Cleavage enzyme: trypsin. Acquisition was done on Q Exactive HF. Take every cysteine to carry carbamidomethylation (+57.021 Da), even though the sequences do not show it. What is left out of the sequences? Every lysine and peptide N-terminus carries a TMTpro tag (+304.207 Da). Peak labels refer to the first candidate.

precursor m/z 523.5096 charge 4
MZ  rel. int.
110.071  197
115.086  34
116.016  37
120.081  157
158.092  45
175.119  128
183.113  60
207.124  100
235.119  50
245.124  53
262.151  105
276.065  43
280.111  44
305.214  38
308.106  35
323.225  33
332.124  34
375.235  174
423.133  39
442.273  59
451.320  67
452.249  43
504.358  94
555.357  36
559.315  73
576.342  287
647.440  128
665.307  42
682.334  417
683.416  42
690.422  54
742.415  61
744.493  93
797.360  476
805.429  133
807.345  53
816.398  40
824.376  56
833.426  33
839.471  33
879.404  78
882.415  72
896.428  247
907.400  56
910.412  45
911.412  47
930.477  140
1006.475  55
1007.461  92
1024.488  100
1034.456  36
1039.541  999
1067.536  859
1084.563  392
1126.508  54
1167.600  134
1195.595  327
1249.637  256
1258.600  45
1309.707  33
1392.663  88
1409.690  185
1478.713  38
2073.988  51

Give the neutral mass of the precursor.
2090.009 Da. Working: subtract the proton mass 1.00728 from the m/z, then multiply by 4.

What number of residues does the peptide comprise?
A total of 14 residues.

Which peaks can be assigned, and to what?
110.071 [immonium H]; 120.081 [immonium F]; 158.092 [y1-NH3]; 175.119 [y1]; 207.124 [int PH-CO]; 235.119 [int PH]; 245.124 [y2-NH3]; 262.151 [y2]; 276.065 [int DC]; 280.111 [int CF-CO]; 305.214 [intact tag]; 308.106 [int CF]; 375.235 [y3]; 423.133 [int DCF]; 559.315 [b2-NH3]; 576.342 [b2]; 665.307 [y5-NH3]; 682.334 [y5]; 797.360 [y6]; 805.429 [a4]; 807.345 [y13-NH3^2]; 816.398 [b4-NH3]; 833.426 [b4]; 879.404 [y7-NH3]; 896.428 [y7]; 930.477 [b5]; 1006.475 [y8-H2O]; 1007.461 [y8-NH3]; 1024.488 [y8]; 1039.541 [a6]; 1067.536 [b6]; 1167.600 [a7]; 1195.595 [b7]; 1258.600 [y10]; 1392.663 [b9-NH3]; 1409.690 [b9]

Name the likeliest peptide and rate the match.
* RDPCPHQVDCFLSR (99%)

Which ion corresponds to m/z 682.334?
m/z 682.334 is due to y5, that is, the last 5 residues (CFLSR), charge 1+.

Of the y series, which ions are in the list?
y1, y2, y3, y5, y6, y7, y8 and y10.